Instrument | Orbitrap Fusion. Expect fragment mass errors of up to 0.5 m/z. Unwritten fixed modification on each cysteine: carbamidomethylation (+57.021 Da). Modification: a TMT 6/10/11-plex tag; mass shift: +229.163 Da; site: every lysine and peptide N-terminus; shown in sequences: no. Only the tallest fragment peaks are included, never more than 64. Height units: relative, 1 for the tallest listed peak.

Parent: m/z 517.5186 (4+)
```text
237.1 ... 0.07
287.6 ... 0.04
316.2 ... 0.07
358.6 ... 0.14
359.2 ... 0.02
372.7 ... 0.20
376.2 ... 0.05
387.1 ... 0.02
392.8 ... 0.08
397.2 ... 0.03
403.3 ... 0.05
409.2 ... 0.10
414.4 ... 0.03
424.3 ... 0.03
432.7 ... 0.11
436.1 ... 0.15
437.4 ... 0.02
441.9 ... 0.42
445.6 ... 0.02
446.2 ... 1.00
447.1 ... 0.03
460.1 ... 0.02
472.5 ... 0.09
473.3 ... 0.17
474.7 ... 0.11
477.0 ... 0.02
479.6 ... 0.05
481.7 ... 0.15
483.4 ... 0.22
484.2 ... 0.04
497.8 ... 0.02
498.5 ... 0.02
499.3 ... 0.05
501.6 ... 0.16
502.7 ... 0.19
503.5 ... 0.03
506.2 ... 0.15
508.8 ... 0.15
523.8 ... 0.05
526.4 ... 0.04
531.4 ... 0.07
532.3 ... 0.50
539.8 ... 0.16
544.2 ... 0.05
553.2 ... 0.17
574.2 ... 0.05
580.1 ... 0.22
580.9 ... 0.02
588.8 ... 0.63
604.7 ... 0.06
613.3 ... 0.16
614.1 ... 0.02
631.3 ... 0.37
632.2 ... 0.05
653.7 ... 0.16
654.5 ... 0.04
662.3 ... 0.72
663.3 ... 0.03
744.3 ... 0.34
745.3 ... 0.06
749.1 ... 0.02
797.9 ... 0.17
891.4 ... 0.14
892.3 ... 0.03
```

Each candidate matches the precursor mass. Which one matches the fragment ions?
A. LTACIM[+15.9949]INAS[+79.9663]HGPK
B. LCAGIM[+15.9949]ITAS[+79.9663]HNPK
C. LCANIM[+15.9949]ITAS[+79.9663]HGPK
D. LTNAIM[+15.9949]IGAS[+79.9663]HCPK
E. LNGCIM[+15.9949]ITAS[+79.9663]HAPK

Option: B; peptide: LCAGIM[+15.9949]ITAS[+79.9663]HNPK. In terms of matched b and y ions, the counts are 4 for A, 18 for B, 7 for C, 6 for D and 7 for E.

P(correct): 0.85
Competing matches: LCAGIM[+15.9949]IT[+79.9663]ASHNPK - 0.15
Annotated peaks (top candidate):
  376.2 y1
  473.3 y2
  237.1 y2++
  481.7 y6++
  532.3 y7++
  662.3 y9++
  441.9 y9+++
  574.2 b3
  631.3 b4
  744.3 b5
  372.7 b5++
  502.7 b7++
  553.2 b8++
  359.2 y1-NH3
  397.2 y5-H3PO4++
  432.7 y6-H3PO4++
  483.4 y7-H3PO4++
  539.8 y8-H3PO4++
  446.2 y5++ or b6++
  588.8 y8++ or b9++
  613.3 b4-H2O or y9-H3PO4++
  797.9 b12++ or b13-H3PO4++
  891.4 y5 or b6
  632.2 b4 M+1
  745.3 b5 M+1